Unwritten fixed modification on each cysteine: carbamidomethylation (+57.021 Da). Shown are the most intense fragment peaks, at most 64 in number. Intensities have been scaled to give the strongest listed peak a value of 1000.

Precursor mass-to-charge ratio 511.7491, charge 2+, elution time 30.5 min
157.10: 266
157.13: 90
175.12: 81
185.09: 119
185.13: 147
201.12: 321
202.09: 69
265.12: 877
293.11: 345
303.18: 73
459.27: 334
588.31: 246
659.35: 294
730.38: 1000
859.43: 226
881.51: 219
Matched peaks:
175.12  y1
459.27  y4
588.31  y5
659.35  y6
730.38  y7
859.43  y8
293.11  b2
265.12  a2
Best hit: YEAAEGNLR (0.99)
Chemical formula: C43H67N13O16
Calculated monoisotopic mass: 1021.4829 Da
Mass error: +0.8 ppm
Explained intensity: 72%
Bonds covered: 6 of 8
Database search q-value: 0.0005
Protein match: Coatomer subunit epsilon (COP6, B8BXY9)
Location: 224-232
Order not shown by the fragments: G6-L8

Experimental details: Sample conditions: organism: Thalassiosira pseudonana; strain: CCMP1335; material: whole cells; treatment: cobalt added (no zinc); time: log phase; medium: EDTA-buffered trace metal seawater medium. Proteins were proteolysed with trypsin. Source instrument: Q Exactive.